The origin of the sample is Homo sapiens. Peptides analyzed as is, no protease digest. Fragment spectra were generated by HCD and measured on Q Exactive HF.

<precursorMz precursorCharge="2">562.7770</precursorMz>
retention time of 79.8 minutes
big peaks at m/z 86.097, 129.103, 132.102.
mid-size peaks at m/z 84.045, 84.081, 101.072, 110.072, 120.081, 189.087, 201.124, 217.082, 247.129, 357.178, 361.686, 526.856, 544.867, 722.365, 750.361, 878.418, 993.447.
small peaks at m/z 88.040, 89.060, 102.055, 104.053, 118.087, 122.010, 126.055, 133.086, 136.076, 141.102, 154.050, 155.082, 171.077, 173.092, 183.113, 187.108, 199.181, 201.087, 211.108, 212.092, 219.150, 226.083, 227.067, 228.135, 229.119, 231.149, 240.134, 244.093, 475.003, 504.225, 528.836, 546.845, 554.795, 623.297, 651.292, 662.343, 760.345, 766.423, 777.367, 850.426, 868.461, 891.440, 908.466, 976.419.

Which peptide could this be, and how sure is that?
SEMRFVQDL [99%]

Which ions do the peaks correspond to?
84.045	E-H2O immonium
86.097	L/I immonium
88.040	D immonium
101.072	Q immonium
102.055	E immonium
104.053	M immonium
120.081	F immonium
132.102	y1+
189.087	a2+
217.082	b2+
228.135	int VQ
229.119	y2-H2O+
244.093	int QD
247.129	y2+
357.178	y3-H2O+
504.225	b4+
623.297	a5+
651.292	b5+
722.365	a6+
750.361	b6+
850.426	a7+
878.418	b7+
891.440	y7-NH3+
908.466	y7+
976.419	b8-NH3+
993.447	b8+

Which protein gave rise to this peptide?
Death-associated protein kinase 3 (DAPK3, O43293), residues 429 to 437.